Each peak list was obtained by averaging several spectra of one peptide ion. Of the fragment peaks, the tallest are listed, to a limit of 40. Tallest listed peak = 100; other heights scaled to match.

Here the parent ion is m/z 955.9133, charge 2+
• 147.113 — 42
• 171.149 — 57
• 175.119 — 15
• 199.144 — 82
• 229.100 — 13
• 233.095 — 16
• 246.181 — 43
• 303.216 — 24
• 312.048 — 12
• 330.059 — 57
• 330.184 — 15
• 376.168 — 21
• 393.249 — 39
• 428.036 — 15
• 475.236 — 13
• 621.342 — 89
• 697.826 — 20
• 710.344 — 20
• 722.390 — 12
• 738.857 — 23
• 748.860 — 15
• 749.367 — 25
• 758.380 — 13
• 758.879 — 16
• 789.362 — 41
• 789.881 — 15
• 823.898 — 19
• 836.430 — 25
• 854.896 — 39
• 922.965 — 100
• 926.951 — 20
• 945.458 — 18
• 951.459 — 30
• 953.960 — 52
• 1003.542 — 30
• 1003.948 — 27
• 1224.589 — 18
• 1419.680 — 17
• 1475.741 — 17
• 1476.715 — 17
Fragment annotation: 147.113 y1 +K, 246.181 y2 +V, 393.249 y3 +F, 621.342 y5 +PM, 722.390 y6 +T, 836.430 y7 +N, 951.459 y8 +D, 199.144 b2 +VV, 330.184 b3 +M, 171.149 a2, 376.168 int(PMF), 475.236 int(PMFV)
Candidate peptides:
1) VVMT[Phospho]GPS[Phospho]KDNTPMFVK: secure, 99%
Mods: phosphorylation on T4 and phosphorylation on S7
Formula: C77H129N19O29P2S2
Monoisotopic mass: 1909.8120 Da
Species: Escherichia coli
Stretches of unproven order: T4-K8, P12-M13

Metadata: Sample organism: Escherichia coli. Fragmentation: HCD.